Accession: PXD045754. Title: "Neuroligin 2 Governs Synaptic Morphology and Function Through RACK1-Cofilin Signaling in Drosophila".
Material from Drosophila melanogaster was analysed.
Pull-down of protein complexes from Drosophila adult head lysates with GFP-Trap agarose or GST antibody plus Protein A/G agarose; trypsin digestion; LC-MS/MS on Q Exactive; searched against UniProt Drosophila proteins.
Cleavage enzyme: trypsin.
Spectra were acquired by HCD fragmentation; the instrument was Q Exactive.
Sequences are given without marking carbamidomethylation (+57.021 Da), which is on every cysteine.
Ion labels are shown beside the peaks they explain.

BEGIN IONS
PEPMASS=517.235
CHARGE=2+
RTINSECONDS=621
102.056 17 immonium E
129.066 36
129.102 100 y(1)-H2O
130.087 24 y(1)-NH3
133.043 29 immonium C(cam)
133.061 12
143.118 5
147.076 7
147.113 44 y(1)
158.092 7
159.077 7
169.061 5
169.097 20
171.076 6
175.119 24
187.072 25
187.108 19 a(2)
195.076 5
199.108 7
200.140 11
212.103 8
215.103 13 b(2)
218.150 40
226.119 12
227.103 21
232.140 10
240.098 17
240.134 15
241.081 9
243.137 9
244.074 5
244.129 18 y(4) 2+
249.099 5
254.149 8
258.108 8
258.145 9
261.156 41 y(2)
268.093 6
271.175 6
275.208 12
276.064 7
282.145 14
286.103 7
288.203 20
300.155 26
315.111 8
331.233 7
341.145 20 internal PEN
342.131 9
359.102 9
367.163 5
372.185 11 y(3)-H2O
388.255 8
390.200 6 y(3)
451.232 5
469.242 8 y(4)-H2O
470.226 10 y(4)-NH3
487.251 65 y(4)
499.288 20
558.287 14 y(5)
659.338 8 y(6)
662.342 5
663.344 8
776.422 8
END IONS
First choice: VDCTAPENK
How sure: high, 99%
Formula: C41H68N12O17S; Bonds covered: 7 of 8; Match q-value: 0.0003; Source protein: Thioredoxin domain-containing protein 5 homolog (prtp, Q9VYV3); Position in protein: 360-368; Precursor neutral mass: 1032.455 Da; Residues whose order the peaks leave open: V1-D2